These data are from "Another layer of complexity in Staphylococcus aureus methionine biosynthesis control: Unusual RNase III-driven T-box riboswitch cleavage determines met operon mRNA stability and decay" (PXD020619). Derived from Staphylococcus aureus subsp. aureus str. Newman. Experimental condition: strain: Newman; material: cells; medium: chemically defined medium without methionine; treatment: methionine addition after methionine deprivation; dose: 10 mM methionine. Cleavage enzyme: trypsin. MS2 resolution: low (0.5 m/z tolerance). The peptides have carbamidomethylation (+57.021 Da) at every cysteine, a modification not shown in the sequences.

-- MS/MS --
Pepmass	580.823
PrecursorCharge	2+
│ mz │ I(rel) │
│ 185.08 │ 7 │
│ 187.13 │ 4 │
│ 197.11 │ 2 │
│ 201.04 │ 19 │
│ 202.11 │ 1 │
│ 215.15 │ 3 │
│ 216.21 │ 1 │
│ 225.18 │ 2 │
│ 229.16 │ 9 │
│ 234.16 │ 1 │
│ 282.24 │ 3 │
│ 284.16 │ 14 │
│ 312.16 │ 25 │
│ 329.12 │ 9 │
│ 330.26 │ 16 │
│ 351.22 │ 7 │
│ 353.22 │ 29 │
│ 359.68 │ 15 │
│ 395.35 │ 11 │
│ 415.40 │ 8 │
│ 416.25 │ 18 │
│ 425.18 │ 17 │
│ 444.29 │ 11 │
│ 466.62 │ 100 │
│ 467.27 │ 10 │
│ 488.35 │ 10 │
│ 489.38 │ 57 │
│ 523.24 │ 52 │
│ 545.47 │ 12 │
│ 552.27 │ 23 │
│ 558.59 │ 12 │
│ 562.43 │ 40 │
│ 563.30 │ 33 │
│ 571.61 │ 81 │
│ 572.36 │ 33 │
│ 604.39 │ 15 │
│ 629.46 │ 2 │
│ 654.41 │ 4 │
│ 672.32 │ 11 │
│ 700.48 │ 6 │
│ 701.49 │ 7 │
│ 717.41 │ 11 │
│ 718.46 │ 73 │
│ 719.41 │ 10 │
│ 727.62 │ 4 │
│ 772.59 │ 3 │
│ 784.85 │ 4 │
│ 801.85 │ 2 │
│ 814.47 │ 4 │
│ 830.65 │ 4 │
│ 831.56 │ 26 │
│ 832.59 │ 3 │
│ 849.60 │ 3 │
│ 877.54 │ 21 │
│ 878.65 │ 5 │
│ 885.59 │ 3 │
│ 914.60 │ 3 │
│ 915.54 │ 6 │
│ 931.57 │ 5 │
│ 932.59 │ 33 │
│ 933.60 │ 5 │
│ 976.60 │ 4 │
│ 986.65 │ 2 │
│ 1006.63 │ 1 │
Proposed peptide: DITINDK[+8.0142]PAR[+10.0083]
Est. probability: 99%
Lower-ranked matches: none found
PTMs: a heavy SILAC label on K7 and a heavy SILAC label on R10 | Chemical formula: C36[13C]12H83N9[15N]6O17 | Theoretical neutral mass: 1159.6316 Da | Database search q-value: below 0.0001 | Organism: Staphylococcus aureus
Peak identities:
* 185.08 = y1
* 353.22 = y3
* 489.38 = y4
* 604.39 = y5
* 718.46 = y6
* 359.68 = y6(2+)
* 831.56 = y7
* 416.25 = y7(2+)
* 932.59 = y8
* 466.62 = y8(2+)
* 523.24 = y9(2+)
* 229.16 = b2
* 330.26 = b3
* 672.32 = b6
* 976.60 = b9
* 700.48 = y6-H2O
* 701.49 = y6-NH3
* 814.47 = y7-NH3
* 914.60 = y8-H2O
* 915.54 = y8-NH3
* 312.16 = b3-H2O
* 425.18 = b4-H2O
* 654.41 = b6-H2O
* 201.04 = a2
* 415.40 = a4
* 877.54 = a8
* 571.61 = prec-H2O(2+)
* 719.41 = y6 13C
* 832.59 = y7 13C
* 933.60 = y8 13C